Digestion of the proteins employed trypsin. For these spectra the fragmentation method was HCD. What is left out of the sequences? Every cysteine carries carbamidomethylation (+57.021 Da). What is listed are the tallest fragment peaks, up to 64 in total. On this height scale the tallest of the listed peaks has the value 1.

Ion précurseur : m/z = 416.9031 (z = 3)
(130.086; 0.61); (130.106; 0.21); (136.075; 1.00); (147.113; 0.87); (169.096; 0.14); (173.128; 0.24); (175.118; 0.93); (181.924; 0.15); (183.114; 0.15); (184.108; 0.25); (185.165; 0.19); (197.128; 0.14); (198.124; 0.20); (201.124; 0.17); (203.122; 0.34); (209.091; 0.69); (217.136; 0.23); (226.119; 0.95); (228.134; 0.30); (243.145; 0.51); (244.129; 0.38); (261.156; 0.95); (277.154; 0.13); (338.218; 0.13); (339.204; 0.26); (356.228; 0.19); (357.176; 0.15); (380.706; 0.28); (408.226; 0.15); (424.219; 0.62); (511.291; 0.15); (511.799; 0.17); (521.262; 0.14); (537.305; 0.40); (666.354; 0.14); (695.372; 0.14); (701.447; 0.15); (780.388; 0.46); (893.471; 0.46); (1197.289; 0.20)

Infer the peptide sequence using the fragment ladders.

The 3+ precursor ion, m/z 416.9031, has neutral mass 1247.687 Da.

y-ion series, C-terminus onward, starting at 19.018 (water plus a proton):
y1 147.113: +128.095 = K
y2 261.156: +114.043 = N
y3 424.219: +163.063 = Y
y4 537.305: +113.086 = L/I
y6 780.388: +243.083 = possibly D + Q, or E + N, or G + W (order not shown)
y7 893.471: +113.083 = L/I
Last y -> MH+ (whole peptide): 355.22 = a gap of unknown composition

b ladder, read from the N-terminal end, beginning with a proton (1.007):
b2 228.134: +227.127 = possibly A + R, or L/I + N, or Q + V (order not shown)
b3 356.228: +128.094 = K

Combined: <gap 227.127>KL<gap 243.083>LYNK. These steps give only the mass of each gap. L = Leu or Ile.

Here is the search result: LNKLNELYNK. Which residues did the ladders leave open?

227.127: LN, 227.127 by calculation
243.083: NE, 243.086 by calculation
The whole peptide comes to 1247.687 Da, against 1247.687 measured.

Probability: 99%
Fragment assignments: 130.086 = y1-NH3 | 136.075 = Y immonium | 147.113 = y1 | 228.134 = b2 | 243.145 = y2-H2O | 244.129 = y2-NH3 | 261.156 = y2 | 277.154 = internal LY | 338.218 = b3-H2O | 339.204 = b3-NH3 | 356.228 = b3 | 357.176 = internal LNE | 424.219 = y3 | 511.291 = y8^2+ | 537.305 = y4 | 695.372 = b6-NH3 | 780.388 = y6 | 893.471 = y7